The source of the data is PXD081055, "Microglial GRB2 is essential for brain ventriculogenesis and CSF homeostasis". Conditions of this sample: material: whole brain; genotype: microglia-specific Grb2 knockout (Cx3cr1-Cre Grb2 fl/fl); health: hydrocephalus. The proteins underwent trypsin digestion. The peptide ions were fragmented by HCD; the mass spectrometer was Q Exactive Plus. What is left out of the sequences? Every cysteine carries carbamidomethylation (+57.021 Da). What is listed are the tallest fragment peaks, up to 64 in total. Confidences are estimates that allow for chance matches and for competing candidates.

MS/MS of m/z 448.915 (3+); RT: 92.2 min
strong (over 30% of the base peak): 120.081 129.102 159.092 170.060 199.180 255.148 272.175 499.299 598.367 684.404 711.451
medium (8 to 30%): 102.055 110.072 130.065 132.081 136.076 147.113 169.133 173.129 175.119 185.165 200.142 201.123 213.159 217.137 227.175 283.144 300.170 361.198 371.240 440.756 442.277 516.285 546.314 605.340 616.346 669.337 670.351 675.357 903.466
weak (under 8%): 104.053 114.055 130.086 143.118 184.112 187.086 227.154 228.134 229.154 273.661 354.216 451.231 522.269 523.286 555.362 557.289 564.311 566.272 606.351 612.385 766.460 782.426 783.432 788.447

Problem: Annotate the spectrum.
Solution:
  102.055 Imm-E
  114.055 b1
  159.092 Imm-W
  175.119 y1
  273.661 y4++
  361.198 y2
  516.285 y8++
  546.314 y4
  557.289 b5
  564.311 y9-NH3++
  616.346 y10++
  675.357 y5
  788.447 y6
  903.466 y7

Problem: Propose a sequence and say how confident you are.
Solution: [Acetyl]-ASLKDLEGKWR, very strong
Probably co-isolated: WLVQVPR [z=2] - b2 300.170, y3 371.240, y4 499.299, y5 598.367, y6 711.451